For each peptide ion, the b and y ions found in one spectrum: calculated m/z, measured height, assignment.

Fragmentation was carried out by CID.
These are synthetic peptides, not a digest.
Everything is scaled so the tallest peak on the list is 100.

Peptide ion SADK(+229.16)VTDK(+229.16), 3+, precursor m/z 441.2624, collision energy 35
- 159.076/3.00 (b2)
- 274.103/5.00 (b3)
- 296.679/12.00 (y3++)
- 316.184/28.00 (b4++)
- 346.213/8.00 (y4++)
- 365.718/85.99 (b5++)
- 376.276/23.00 (y1)
- 416.242/48.00 (b6++)
- 473.756/12.00 (b7++)
- 491.303/50.00 (y2)
- 524.842/7.00 (y5++)
- 582.355/12.00 (y6++)
- 592.350/100.00 (y3)
- 617.874/2.00 (y7++)
- 631.361/15.00 (b4)
- 691.419/6.00 (y4)
- 730.430/6.00 (b5)

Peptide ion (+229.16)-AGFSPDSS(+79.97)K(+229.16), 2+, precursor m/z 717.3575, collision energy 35
- 301.207/6.00 (b1)
- 358.229/3.00 (b2)
- 376.276/40.99 (y1)
- 505.297/17.00 (b3)
- 543.274/3.00 (y2)
- 567.258/1.00 (y8++)
- 592.329/27.00 (b4)
- 630.306/31.01 (y3)
- 689.382/12.00 (b5)
- 745.333/8.00 (y4)
- 804.409/100.00 (b6)
- 842.386/13.00 (y5)
- 891.441/5.00 (b7)
- 929.418/7.00 (y6)
- 1058.439/3.00 (b8)
- 1076.486/4.00 (y7)
- 1133.508/4.00 (y8)

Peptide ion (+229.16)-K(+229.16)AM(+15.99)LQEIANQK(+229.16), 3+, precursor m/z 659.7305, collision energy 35
- 376.276/36.35 (y1)
- 403.254/9.09 (b3++)
- 459.796/9.09 (b4++)
- 504.334/18.18 (y2)
- 523.825/27.27 (b5++)
- 587.428/9.09 (b1)
- 588.347/90.92 (b6++)
- 618.377/54.54 (y3)
- 644.889/100.00 (b7++)
- 680.407/36.35 (b8++)
- 689.414/72.71 (y4)
- 737.429/18.18 (b9++)
- 801.458/27.27 (b10++)
- 802.498/27.27 (y5)
- 931.541/18.18 (y6)

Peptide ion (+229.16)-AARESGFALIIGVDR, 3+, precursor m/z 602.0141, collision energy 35
- 175.119/9.09 (y1)
- 264.676/3.03 (b3++)
- 290.146/1.01 (y2)
- 301.207/10.10 (b1)
- 329.198/3.03 (b4++)
- 372.244/4.04 (b2)
- 389.214/2.02 (y3)
- 401.224/3.03 (b6++)
- 428.766/3.03 (y8++)
- 446.236/21.22 (y4)
- 474.759/10.10 (b7++)
- 502.300/5.05 (y9++)
- 510.277/30.30 (b8++)
- 528.346/2.02 (b3)
- 530.811/2.02 (y10++)
- 559.320/37.38 (y5)
- 566.819/41.41 (b9++)
- 574.327/9.09 (y11++)
- 623.361/68.70 (b10++)
- 657.388/2.02 (b4)
- 672.404/21.22 (y6)
- 679.903/30.30 (b11++)
- 708.414/42.43 (b12++)
- 716.899/1.01 (y13++)
- 744.420/5.05 (b5)
- 752.418/5.05 (y14++)
- 757.948/11.11 (b13++)
- 785.488/16.16 (y7)
- 801.442/3.03 (b6)
- 815.462/100.00 (b14++)
- 856.525/9.09 (y8)
- 948.510/2.02 (b7)
- 1003.594/5.05 (y9)
- 1019.547/5.05 (b8)
- 1060.615/2.02 (y10)
- 1132.631/8.08 (b9)
- 1147.647/2.02 (y11)
- 1245.715/5.05 (b10)
- 1276.690/1.01 (y12)

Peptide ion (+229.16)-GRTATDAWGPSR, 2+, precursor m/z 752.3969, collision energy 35
- 359.204/1.00 (y3)
- 416.225/4.00 (y4)
- 443.293/2.00 (b2)
- 544.340/1.00 (b3)
- 573.299/2.00 (b9++)
- 602.305/2.00 (y5)
- 615.378/2.00 (b4)
- 621.825/2.00 (b10++)
- 665.341/4.00 (b11++)
- 673.342/100.00 (y6)
- 716.425/8.00 (b5)
- 788.369/2.00 (y7)
- 831.452/83.01 (b6)
- 902.489/2.00 (b7)
- 960.453/2.00 (y9)
- 1061.501/5.00 (y10)
- 1088.569/3.00 (b8)
- 1145.590/2.00 (b9)
- 1329.675/3.00 (b11)

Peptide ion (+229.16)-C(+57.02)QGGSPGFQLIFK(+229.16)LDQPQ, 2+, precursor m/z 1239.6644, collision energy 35
- 518.259/2.00 (b2)
- 575.281/1.00 (b3)
- 632.302/2.00 (b4)
- 719.334/10.00 (b5)
- 873.409/2.00 (b7)
- 940.019/24.00 (b13++)
- 957.557/5.00 (y6)
- 996.561/17.00 (b14++)
- 1020.477/5.00 (b8)
- 1045.068/9.00 (y17++)
- 1054.074/100.00 (b15++)
- 1104.625/15.00 (y7)
- 1118.103/52.00 (b16++)
- 1148.536/8.00 (b9)
- 1166.630/6.00 (b17++)
- 1217.709/7.00 (y8)
- 1261.620/7.00 (b10)
- 1330.793/3.00 (y9)
- 1374.704/11.00 (b11)
- 1458.852/2.00 (y10)
- 1521.772/6.00 (b12)
- 1605.920/1.00 (y11)
- 1759.994/6.00 (y13)
- 1879.030/1.00 (b13)

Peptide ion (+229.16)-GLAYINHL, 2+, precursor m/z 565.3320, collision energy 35
- 269.161/17.00 (y2)
- 287.192/3.00 (b1)
- 365.698/7.00 (y6++)
- 383.204/9.00 (y3)
- 400.276/3.00 (b2)
- 471.313/9.00 (b3)
- 496.288/3.00 (y4)
- 499.785/68.02 (b7++)
- 634.376/26.00 (b4)
- 659.351/2.00 (y5)
- 730.388/1.00 (y6)
- 747.460/36.01 (b5)
- 843.472/1.00 (y7)
- 861.503/100.00 (b6)
- 998.562/1.00 (b7)

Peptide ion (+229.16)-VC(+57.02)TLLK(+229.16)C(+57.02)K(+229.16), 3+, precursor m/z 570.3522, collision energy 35
- 329.239/18.01 (b1)
- 376.276/28.00 (y1)
- 447.286/18.01 (y3++)
- 489.269/10.00 (b2)
- 503.828/16.00 (y4++)
- 536.306/28.00 (y2)
- 560.370/7.00 (y5++)
- 587.375/22.00 (b6++)
- 590.317/7.00 (b3)
- 610.894/21.00 (y6++)
- 667.390/11.00 (b7++)
- 690.909/100.00 (y7++)
- 703.401/11.00 (b4)
- 816.485/9.00 (b5)
- 893.564/8.00 (y3)
- 1006.648/5.00 (y4)
- 1119.732/1.00 (y5)
- 1173.743/1.00 (b6)
- 1380.811/1.00 (y7)

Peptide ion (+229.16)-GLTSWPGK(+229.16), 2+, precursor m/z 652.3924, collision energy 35
- 287.192/8.00 (b1)
- 358.718/1.00 (y4++)
- 376.276/14.00 (y1)
- 400.276/15.00 (b2)
- 433.297/5.00 (y2)
- 501.323/15.00 (b3)
- 530.350/100.00 (y3)
- 588.355/29.00 (b4)
- 716.429/20.00 (y4)
- 774.435/40.99 (b5)
- 803.461/18.01 (y5)
- 904.509/20.00 (y6)
- 928.509/4.00 (b7)
- 1017.593/3.00 (y7)

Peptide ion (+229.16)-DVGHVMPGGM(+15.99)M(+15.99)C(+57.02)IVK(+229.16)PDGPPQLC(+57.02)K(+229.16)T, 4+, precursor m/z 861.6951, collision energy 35
- 319.677/11.00 (b4++)
- 345.197/7.00 (b1)
- 369.211/18.01 (b5++)
- 434.731/9.00 (b6++)
- 444.266/4.00 (b2)
- 477.323/4.00 (y2)
- 483.257/1.00 (b7++)
- 488.278/2.00 (y6++)
- 501.287/12.00 (b3)
- 511.768/2.00 (b8++)
- 536.805/12.00 (y7++)
- 540.279/3.00 (b9++)
- 565.315/3.00 (y8++)
- 613.797/5.00 (b10++)
- 637.354/13.00 (y3)
- 638.346/33.01 (b4)
- 671.355/5.00 (y10++)
- 687.314/5.00 (b11++)
- 701.692/34.01 (b15+++)
- 734.043/2.00 (b16+++)
- 737.414/54.00 (b5)
- 740.065/3.00 (y15+++)
- 750.438/9.00 (y4)
- 767.330/5.00 (b12++)
- 772.386/58.98 (b17+++)
- 808.084/2.00 (y17+++)
- 823.872/6.00 (b13++)
- 827.091/2.00 (y18+++)
- 849.984/2.00 (y11++)
- 859.442/2.00 (y19+++)
- 868.455/100.00 (b6)
- 873.406/7.00 (b14++)
- 878.497/6.00 (y5)
- 899.518/50.00 (y12++)
- 903.122/37.01 (y20+++)
- 936.475/6.00 (b22+++)
- 956.061/16.00 (y13++)
- 975.549/16.00 (y6)
- 1000.838/1.00 (y23+++)
- 1022.529/2.00 (b8)
- 1033.861/2.00 (y24+++)
- 1036.076/20.00 (y14++)
- 1052.035/9.00 (b15++)
- 1072.602/9.00 (y7)
- 1079.551/4.00 (b9)
- 1100.561/1.00 (b16++)
- 1108.905/1.00 (b24+++)
- 1109.594/11.00 (y15++)
- 1129.624/79.00 (y8)
- 1158.075/4.00 (b17++)
- 1183.111/2.00 (y16++)
- 1186.585/6.00 (b18++)
- 1211.622/5.00 (y17++)
- 1226.586/3.00 (b10)
- 1240.133/6.00 (y18++)
- 1244.651/5.00 (y9)
- 1288.659/33.01 (y19++)
- 1341.703/33.01 (y10)
- 1354.179/2.00 (y20++)

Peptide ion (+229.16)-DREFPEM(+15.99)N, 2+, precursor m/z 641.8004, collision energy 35
- 280.096/7.00 (y2)
- 345.197/22.00 (b1)
- 389.208/4.00 (b4++)
- 409.139/1.00 (y3)
- 437.735/9.00 (b5++)
- 469.705/2.00 (y7++)
- 501.298/9.00 (b2)
- 502.256/100.00 (b6++)
- 506.192/31.01 (y4)
- 575.774/56.01 (b7++)
- 630.341/29.00 (b3)
- 653.260/15.00 (y5)
- 777.409/37.01 (b4)
- 874.462/5.00 (b5)
- 938.404/15.00 (y7)
- 1003.505/9.00 (b6)

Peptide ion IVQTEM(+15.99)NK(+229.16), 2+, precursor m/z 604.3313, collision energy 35
- 213.160/8.00 (b2)
- 341.218/16.00 (b3)
- 376.276/20.00 (y1)
- 383.702/4.00 (y4++)
- 434.226/4.00 (y5++)
- 442.266/7.00 (b4)
- 490.319/34.01 (y2)
- 498.255/100.00 (y6++)
- 547.789/13.00 (y7++)
- 571.309/50.98 (b5)
- 637.354/50.00 (y3)
- 718.344/9.00 (b6)
- 766.397/25.00 (y4)
- 832.387/9.00 (b7)
- 867.444/56.01 (y5)
- 995.503/10.00 (y6)